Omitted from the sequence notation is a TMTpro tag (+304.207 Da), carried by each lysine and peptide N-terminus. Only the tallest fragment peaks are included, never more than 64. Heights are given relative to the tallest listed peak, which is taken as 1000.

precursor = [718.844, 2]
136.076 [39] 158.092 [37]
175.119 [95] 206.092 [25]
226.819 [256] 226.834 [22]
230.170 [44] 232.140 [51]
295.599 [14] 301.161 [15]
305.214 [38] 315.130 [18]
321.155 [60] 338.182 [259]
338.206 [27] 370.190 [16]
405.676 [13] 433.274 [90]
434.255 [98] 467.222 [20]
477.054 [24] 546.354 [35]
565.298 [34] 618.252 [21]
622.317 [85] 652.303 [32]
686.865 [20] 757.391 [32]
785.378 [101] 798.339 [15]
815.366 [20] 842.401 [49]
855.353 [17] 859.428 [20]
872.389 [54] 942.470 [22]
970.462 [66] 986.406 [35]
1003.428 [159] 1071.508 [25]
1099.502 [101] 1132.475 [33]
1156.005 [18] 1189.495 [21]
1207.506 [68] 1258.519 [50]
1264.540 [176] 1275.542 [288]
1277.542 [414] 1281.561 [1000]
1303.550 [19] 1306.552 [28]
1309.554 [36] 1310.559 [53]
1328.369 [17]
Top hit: EMGYGQEYR, probability 99%
Modified residues: only the fixed ones | Molecular formula: C56[13C]7H94N14[15N]2O20S | Explained intensity: 33% | Bond coverage: 8 of 8 | Measured neutral mass: 1435.673 Da
Ions assigned: 136.076 Imm-Y | 158.092 y1-NH3 | 175.119 y1 | 305.214 whole tag | 315.130 int GQE | 321.155 y2-NH3 | 338.182 y2 | 434.255 b1 | 467.222 y3 | 565.298 b2 | 622.317 b3 | 652.303 y5 | 785.378 b4 | 798.339 y6-NH3 | 815.366 y6 | 842.401 b5 | 872.389 y7 | 942.470 a6 | 970.462 b6 | 986.406 y8-NH3 | 1003.428 y8 | 1071.508 a7 | 1099.502 b7

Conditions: Cleavage enzyme: trypsin. Measurements were performed with Orbitrap Fusion Lumos as the instrument.